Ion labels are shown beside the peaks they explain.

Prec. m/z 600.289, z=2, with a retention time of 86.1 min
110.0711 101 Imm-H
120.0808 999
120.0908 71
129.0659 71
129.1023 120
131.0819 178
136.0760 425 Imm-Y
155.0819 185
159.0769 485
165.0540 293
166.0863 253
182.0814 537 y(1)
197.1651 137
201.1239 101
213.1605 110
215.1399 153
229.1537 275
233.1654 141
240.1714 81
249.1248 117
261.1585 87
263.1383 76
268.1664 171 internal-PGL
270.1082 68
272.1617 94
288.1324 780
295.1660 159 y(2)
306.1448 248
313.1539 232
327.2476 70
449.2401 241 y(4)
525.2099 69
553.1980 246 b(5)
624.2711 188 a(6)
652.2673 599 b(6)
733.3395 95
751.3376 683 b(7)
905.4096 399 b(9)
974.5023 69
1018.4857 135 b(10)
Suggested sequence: DGQDHVVPGLY
Certainty: 99%
Other candidates: -
Mods: none; Share of listed intensity explained: 41%; Bonds covered: 5 of 10

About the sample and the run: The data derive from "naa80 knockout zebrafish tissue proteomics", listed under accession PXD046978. The sample was obtained from Danio rerio. Sample conditions: material: gut; genotype: wild type. Proteolysis: trypsin. Mass spectrometer Orbitrap Exploris 480, fragmentation HCD.